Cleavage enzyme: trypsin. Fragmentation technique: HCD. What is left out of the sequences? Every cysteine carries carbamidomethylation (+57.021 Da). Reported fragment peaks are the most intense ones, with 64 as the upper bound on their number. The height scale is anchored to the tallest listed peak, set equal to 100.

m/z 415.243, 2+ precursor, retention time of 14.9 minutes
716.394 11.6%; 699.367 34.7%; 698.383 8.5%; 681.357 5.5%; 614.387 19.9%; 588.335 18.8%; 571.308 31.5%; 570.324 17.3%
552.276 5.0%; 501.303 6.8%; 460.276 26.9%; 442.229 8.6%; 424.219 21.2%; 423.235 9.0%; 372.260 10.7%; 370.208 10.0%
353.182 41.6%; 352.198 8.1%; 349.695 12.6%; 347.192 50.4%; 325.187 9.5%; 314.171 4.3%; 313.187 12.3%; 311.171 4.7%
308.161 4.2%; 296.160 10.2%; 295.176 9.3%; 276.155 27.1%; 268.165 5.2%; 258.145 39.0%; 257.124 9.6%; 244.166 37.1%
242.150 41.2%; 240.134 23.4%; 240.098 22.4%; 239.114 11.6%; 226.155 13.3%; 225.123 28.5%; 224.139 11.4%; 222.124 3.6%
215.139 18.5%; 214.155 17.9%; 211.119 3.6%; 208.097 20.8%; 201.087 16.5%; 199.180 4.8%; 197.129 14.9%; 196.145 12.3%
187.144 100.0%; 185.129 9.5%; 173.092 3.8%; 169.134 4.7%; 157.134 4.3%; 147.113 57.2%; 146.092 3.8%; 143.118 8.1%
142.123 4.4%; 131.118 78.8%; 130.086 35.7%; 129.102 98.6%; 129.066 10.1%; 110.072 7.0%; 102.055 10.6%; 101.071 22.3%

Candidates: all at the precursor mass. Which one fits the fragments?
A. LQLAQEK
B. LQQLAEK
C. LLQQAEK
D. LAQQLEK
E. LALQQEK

Final answer: B, LQQLAEK. Per candidate, the matched b and y ions number 5 for A, 8 for B, 4 for C, 5 for D and 4 for E.

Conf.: 99%
Annotated peaks: 129.102 -> y1-H2O, 147.113 -> y1, 347.192 -> y3, 353.182 -> b3-NH3, 242.150 -> b2, 258.145 -> y2-H2O, 130.086 -> y1-NH3, 699.367 -> y6-NH3, 571.308 -> y5-NH3, 225.123 -> b2-NH3, 276.155 -> y2, 460.276 -> y4, 101.071 -> imm Q, 588.335 -> y5, 214.155 -> a2, 570.324 -> y5-H2O, 201.087 -> AE internal, 349.695 -> y6-H2O++, 313.187 -> QLA internal, 716.394 -> y6, 224.139 -> b2-H2O, 102.055 -> imm E, 296.160 -> LAE-H2O internal, 370.208 -> b3, 257.124 -> QQ internal, 185.129 -> LA internal, 442.229 -> QLAE internal, 698.383 -> y6-H2O, 352.198 -> b3-H2O, 157.134 -> LA-CO internal, 314.171 -> LAE internal, 173.092 -> AE-CO internal